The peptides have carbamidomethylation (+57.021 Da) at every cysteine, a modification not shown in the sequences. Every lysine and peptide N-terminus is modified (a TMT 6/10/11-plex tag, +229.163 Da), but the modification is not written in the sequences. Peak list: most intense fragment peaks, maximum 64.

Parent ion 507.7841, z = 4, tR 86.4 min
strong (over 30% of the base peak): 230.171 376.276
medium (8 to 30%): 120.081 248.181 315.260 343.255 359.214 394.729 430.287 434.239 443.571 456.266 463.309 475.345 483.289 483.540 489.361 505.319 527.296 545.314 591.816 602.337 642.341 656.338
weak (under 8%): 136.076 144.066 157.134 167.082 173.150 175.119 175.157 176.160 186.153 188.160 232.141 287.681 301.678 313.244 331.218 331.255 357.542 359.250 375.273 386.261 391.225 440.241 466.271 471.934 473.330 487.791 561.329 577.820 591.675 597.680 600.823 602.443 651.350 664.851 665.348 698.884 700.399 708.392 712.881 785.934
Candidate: ISMRQS[Phospho]REELIK, 99%
Modified residues: phosphorylation on S6 | Molecular formula: C78[13C]8H153N22[15N]2O27PS | Theoretical neutral mass: 2027.1004 Da | Mass error: +3.4 ppm | Intensity explained: 48% | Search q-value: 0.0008 | Species: Mus musculus | Observed mass: 2027.107 Da
Assignments: 230.171 tag ion, 315.260 a1, 343.255 b1, 359.214 b4(2+), 359.250 y1-NH3, 376.276 y1, 430.287 b2, 483.289 precursor-H3PO4(4+), 483.540 precursor-H3PO4(4+) isotope, 489.361 y2, 561.329 b3, 602.443 y3, 664.851 b9-H3PO4(2+), 665.348 b9-H3PO4(2+) isotope, 700.399 b4-NH3

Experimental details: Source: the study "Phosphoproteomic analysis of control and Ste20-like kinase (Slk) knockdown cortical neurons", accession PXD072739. The origin of the sample is Mus musculus. Conditions of this sample: material: cultured cortical neurons; time: 14-15 days in vitro; medium: Basal Medium Eagle with B-27, FBS, glucose, L-glutamine; extract: phosphopeptide enrichment; mixed conditions: control vector (channels 126-128C) and Slk knockdown shRNA (channels 129N-131). Proteins were subjected to digestion with trypsin. How were the spectra acquired? On Q Exactive, using HCD.